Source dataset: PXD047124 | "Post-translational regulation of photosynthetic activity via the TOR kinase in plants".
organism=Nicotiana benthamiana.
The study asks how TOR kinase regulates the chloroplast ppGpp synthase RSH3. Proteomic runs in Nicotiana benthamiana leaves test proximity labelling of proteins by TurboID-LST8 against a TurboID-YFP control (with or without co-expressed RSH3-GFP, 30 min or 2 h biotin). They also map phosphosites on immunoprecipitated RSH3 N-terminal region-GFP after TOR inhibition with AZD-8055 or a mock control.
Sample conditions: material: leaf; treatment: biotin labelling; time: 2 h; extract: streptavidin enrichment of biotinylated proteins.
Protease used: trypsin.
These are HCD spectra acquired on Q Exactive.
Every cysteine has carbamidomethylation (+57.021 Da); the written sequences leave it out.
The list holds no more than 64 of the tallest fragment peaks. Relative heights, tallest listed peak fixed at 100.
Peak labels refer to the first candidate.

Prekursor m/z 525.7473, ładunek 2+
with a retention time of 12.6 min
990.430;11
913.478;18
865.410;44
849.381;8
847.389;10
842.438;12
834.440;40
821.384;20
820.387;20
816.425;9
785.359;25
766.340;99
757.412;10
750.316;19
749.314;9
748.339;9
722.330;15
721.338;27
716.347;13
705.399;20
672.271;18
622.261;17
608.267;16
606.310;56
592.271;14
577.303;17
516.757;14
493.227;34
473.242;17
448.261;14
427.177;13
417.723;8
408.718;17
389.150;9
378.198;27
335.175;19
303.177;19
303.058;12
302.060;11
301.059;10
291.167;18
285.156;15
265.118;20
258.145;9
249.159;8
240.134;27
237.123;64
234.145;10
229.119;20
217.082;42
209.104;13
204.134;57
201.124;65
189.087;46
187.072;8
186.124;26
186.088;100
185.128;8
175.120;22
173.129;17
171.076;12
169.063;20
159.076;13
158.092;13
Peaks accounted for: 186.09 -> b2 | 766.34 -> y7 | 204.13 -> y2 | 606.31 -> y6 | 865.41 -> y8 | 493.23 -> y5 | 378.20 -> y4 | 186.12 -> y2-H2O | 169.06 -> b2-NH3 | 291.17 -> y3 | 285.16 -> b3 | 158.09 -> a2 | 427.18 -> b4-H2O | 389.15 -> internal-CLD | 749.31 -> y7-NH3
Call: ANVCLDSSGK (0.99)
Modifications: only the fixed ones
Calculated monoisotopic mass: 1049.4812 Da
Share of listed intensity explained: 37%
Bond coverage: 7 of 9